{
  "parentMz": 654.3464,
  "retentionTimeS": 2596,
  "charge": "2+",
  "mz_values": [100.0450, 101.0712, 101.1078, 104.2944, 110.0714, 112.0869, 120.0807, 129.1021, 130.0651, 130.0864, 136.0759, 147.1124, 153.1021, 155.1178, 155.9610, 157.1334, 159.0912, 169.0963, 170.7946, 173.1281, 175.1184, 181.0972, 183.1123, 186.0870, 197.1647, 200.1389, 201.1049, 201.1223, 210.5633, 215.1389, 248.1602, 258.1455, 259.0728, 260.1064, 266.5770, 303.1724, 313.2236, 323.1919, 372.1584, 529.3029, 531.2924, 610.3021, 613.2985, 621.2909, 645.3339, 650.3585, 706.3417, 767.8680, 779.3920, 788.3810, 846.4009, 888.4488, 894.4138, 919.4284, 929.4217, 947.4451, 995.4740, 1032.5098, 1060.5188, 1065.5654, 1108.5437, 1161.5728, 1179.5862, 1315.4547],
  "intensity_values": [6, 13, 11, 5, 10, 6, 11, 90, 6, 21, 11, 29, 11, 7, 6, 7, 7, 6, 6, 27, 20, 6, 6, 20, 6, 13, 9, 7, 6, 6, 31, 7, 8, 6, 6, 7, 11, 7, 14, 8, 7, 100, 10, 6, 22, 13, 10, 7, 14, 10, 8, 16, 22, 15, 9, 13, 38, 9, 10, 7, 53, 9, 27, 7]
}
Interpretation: KALTDEGMTLTK (prob. 0.99)
Precursor error: -1.5 ppm
Bonds covered: 10 of 11
Neutral mass: 1306.678 Da
Order not fixed by the main ion series: G7-M8
Fragment matches: 129.10: y1-H2O; 1108.54: y10; 995.47: y9; 248.16: y2; 147.11: y1; 1179.59: y11; 894.41: y8; 645.33: prec-H2O²⁺; 130.09: y1-NH3; 779.39: y7; 650.36: y6; 947.45: b9; 200.14: b2; 101.11: a1; 313.22: b3; 1060.52: b10; 929.42: b9-H2O; 1161.57: b11; 846.40: b8; 529.30: b5; 183.11: b2-NH3

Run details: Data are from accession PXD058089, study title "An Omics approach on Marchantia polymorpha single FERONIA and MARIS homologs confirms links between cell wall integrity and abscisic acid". The sample originates from Marchantia polymorpha. Sample details: run type: fraction series; material: thallus with rhizoids; pooled conditions: Tak-1, Tak-2, Mpfer-1, Mpmri-1; extract: strong cation exchange fractionation; fraction: SCX fraction 7. Digestion was done with trypsin. The fragmentation method was HCD, and the measurements were made on Q Exactive Plus.